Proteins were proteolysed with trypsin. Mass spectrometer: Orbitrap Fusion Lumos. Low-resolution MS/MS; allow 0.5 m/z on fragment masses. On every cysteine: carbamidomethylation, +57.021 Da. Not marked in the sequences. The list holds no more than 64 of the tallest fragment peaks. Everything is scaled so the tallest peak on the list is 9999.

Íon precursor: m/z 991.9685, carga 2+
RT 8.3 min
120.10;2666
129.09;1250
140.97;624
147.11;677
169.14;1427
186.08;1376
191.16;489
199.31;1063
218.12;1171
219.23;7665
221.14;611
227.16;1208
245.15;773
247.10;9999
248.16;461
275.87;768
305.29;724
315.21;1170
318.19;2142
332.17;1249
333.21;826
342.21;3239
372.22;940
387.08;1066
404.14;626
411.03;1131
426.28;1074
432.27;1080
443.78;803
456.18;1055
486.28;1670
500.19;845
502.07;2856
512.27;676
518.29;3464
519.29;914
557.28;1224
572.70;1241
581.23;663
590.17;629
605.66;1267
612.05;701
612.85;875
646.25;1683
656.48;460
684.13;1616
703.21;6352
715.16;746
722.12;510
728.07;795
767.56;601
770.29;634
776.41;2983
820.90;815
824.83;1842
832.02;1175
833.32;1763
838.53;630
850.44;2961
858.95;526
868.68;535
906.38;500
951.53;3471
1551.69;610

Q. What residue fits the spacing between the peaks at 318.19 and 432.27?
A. The peaks are 114.08 apart, matching asparagine (N) with residue mass 114.04.

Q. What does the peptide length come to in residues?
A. 18 residues long.

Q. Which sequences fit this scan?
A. VFANPEDCVTFGKGENAK - 99%

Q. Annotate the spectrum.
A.
- immonium F, 120.10
- y1-18, 129.09
- y1, 147.11
- y2, 218.12
- a2, 219.23
- b2, 247.10
- y3-17, 315.21
- b3, 318.19
- y3, 332.17
- a4, 404.14
- b4, 432.27
- y5-18, 500.19
- b5-17, 512.27
- y5, 518.29
- y5 isotope, 519.29
- y11^2, 605.66
- y6, 646.25
- y7, 703.21
- y13^2, 728.07
- y14-18^2, 767.56
- y14^2, 776.41
- y15^2 or y8-17, 833.32
- y8, 850.44
- y9, 951.53
- y14, 1551.69

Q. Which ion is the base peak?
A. The ion b2 accounts for m/z 247.10: the first 2 residues (VF), charge 1+.

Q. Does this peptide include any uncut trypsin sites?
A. Total missed: 1 (after K13).

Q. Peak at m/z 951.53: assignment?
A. Peak at m/z 951.53, assigned y9: the last 9 residues (TFGKGENAK), charge 1+.